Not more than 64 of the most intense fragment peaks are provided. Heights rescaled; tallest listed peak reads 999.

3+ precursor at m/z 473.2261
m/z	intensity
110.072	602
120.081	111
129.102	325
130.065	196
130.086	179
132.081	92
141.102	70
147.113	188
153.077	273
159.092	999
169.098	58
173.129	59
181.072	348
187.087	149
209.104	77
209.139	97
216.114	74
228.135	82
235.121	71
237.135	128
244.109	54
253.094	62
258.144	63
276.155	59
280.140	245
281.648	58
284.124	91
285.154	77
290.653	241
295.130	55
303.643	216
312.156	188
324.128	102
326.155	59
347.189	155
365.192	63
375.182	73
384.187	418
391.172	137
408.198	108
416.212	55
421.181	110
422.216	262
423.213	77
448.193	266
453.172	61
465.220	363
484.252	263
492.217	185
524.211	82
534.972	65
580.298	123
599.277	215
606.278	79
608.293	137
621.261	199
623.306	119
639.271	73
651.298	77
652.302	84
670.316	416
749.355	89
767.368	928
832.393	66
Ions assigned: 147.113 = y1 +K, 276.155 = y2 +E, 347.189 = y3 +A, 484.252 = y4 +H, 599.277 = y5 +D, 670.316 = y6 +A, 767.368 = y7 +P, 384.187 = y7²⁺, 181.072 = b1 +[Carbamyl]-H, 280.140 = b2 +V, 408.198 = b3 +Q, 465.220 = b4 +G, 651.298 = b5 +W, 326.155 = b5²⁺, 129.102 = y1-H2O, 130.086 = y1-NH3, 258.144 = y2-H2O, 652.302 = y6-H2O, 749.355 = y7-H2O, 375.182 = y7-H2O²⁺, 391.172 = b3-NH3, 448.193 = b4-NH3, 153.077 = a1, 623.306 = a5, 141.102 = int PA-CO, 169.098 = int PA, 209.104 = int HA, 216.114 = int GW-CO, 228.135 = int VQ, 244.109 = int GW, 253.094 = int DH, 284.124 = int PAD, 285.154 = int VQG, 324.128 = int ADH, 421.181 = int PADH, 453.172 = int DHAE, 492.217 = int PADHA, 621.261 = int PADHAE, 110.072 = imm. H, 159.092 = imm. W
Best match: [Carbamyl]-HVQGWPADHAEK
How sure: firm, 99%
Alternatives: none
Precursor error: +2.1 ppm; Share of listed intensity explained: 75%; Bonds covered: 11 of 11; Protein match: WW domain-containing adapter protein with coiled-coil (WAC, Q9BTA9); Protein's organism: Homo sapiens; Observed mass: 1416.656 Da; Stretches of unproven order: none

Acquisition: Species: Homo sapiens. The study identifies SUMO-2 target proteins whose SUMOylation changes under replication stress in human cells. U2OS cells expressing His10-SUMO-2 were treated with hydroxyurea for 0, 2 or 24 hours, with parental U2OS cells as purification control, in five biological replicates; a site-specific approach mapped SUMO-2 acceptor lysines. The sample: strain: U2OS; treatment: untreated; time: 0 h; extract: His10-SUMO-2 conjugate purification (denaturing). Cleaved with trypsin. The fragments were produced by HCD.